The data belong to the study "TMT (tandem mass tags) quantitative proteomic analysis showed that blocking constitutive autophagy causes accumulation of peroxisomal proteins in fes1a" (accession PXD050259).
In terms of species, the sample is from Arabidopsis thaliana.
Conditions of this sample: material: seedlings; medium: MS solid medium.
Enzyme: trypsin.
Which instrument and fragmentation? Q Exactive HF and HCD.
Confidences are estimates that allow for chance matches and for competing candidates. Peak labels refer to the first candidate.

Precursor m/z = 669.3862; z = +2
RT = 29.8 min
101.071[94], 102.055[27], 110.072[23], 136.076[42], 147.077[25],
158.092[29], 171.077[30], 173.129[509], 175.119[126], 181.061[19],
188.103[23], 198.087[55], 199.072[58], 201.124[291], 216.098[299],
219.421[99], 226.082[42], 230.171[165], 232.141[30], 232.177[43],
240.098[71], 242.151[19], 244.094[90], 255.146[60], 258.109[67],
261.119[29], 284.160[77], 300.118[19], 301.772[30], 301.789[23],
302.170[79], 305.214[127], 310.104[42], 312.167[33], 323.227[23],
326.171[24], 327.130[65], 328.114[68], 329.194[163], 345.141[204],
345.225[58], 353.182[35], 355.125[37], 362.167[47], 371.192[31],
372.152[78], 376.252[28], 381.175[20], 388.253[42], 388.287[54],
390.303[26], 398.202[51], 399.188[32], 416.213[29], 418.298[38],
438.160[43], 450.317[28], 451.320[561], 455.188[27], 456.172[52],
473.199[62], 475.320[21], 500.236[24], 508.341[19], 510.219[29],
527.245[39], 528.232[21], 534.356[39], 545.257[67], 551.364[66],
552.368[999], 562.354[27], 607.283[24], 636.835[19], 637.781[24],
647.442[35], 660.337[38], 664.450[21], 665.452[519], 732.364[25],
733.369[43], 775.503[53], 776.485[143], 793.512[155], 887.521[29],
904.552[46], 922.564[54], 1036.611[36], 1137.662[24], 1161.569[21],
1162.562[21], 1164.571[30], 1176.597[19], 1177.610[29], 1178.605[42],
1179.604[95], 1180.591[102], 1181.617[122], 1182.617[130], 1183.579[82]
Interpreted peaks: 101.071 is Imm-Q | 102.055 is Imm-E | 173.129 is a_2 | 188.103 is internal TN-28 | 198.087 is internal TN-18 | 201.124 is b_2 | 216.098 is internal TN | 226.082 is internal NE-18 | 240.098 is internal EQ-18 | 242.151 is internal QL | 244.094 is internal NE | 258.109 is internal EQ | 284.160 is b_3-18 | 302.170 is b_3 | 305.214 is tag ion | 327.130 is internal TNE-18 | 345.141 is internal TNE | 353.182 is internal EQL-18 | 371.192 is internal EQL | 372.152 is internal NEQ | 388.253 is y_4-18^2 | 398.202 is b_4-18 | 399.188 is b_4-17 | 416.213 is b_4 | 451.320 is y_1 | 473.199 is internal TNEQ | 527.245 is b_5-18 | 528.232 is b_5-17 | 534.356 is y_2-18 | 545.257 is b_5 | 552.368 is y_2 | 647.442 is y_3-18 | 665.452 is y_3 | 775.503 is y_4-18 | 776.485 is y_4-17 | 793.512 is y_4 | 904.552 is y_5-18
Peptide matches:
1. TVTNEQLTK[TMTpro]	99%
Mods: a TMTpro tag on K9 | Molecular formula: C51[13C]7H101N13[15N]2O20 | Theoretical neutral mass: 1336.7523 Da | Backbone bonds with an ion: 7 of 8 | Residues whose order the peaks leave open: T1-V2